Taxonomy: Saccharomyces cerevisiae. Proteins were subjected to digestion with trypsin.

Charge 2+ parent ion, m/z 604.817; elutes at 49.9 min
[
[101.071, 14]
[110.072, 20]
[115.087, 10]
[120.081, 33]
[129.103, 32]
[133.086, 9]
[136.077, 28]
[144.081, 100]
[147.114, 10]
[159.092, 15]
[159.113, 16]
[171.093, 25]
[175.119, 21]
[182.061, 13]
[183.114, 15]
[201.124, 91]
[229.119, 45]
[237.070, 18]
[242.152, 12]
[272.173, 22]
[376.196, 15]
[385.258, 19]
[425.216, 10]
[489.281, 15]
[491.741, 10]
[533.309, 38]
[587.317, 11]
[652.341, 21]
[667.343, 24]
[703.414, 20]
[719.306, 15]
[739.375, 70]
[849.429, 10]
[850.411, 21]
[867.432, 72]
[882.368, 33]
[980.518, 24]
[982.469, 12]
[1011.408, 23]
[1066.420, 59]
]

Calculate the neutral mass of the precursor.
1207.619 Da; that is (m/z − 1.00728) times 2.

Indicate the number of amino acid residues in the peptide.
Length: 10 residues.

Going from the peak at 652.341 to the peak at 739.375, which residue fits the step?
A gap of 87.034 fits serine (S), residue mass 87.032.

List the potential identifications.
DIIQSYISNR
Certainty: 0.99
Lower-ranked matches: none

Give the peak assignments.
y1 +R = 175.119 | y3 +SN = 376.196 | y4 +I = 489.281 | y5 +Y = 652.341 | y6 +S = 739.375 | y7 +Q = 867.432 | y8 +I = 980.518 | b2 +DI = 229.119 | y7-H2O = 849.429 | y7-NH3 = 850.411 | y7-H2O^2+ = 425.216 | a2 = 201.124 | IQ internal = 242.152 | immonium Q = 101.071 | immonium Y = 136.077

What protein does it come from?
Exocyst complex component SEC10 (SEC10, Q06245), residues 845 to 854.

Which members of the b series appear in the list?
b2.

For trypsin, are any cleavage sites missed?
None were missed.

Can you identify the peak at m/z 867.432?
Identity of m/z 867.432: y7 - the last 7 residues (QSYISNR), charge 1+.